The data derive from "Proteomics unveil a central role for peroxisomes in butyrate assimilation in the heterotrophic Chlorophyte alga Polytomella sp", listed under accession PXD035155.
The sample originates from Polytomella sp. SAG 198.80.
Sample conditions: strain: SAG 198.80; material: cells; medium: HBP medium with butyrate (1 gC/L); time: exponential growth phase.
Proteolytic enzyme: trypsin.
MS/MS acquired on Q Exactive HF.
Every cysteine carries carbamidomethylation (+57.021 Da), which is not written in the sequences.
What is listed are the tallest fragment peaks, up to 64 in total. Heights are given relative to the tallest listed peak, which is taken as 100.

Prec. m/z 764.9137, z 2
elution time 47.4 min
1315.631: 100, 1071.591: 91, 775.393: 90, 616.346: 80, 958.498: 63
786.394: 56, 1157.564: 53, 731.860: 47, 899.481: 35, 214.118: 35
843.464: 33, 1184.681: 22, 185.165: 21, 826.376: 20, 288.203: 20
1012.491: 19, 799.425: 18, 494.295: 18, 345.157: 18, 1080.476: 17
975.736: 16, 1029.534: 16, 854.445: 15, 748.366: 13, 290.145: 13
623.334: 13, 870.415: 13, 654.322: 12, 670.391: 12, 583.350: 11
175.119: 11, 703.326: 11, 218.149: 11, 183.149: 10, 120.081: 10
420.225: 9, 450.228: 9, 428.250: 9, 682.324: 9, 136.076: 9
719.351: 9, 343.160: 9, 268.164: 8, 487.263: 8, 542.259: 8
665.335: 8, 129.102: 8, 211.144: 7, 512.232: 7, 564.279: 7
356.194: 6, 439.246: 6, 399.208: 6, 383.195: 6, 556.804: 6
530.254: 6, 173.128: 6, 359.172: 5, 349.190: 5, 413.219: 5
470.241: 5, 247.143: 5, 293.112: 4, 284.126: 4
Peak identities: 218.149 y2 +AK, 349.190 y3 +M, 420.225 y4 +A, 616.346 y6 +PV, 843.464 y8 +NL, 958.498 y9 +D, 1071.591 y10 +L, 1184.681 y11 +I, 214.118 b2 +VN, 345.157 b3 +M, 129.102 y1-18, 268.164 internal-PVA, 343.160 internal-LDN, 359.172 internal-NMI, 399.208 internal-PVAM, 470.241 internal-PVAMA
Candidate peptides:
#1 VNMILDNLPVAMAK [confident, 99%]
Monoisotopic mass: 1527.8153 Da | Mass error: -1.6 ppm | Intensity explained: 33% | Observed mass: 1527.813 Da | Residues the ladder does not order: V1-N2, N7-L8, P9-V10, A13-K14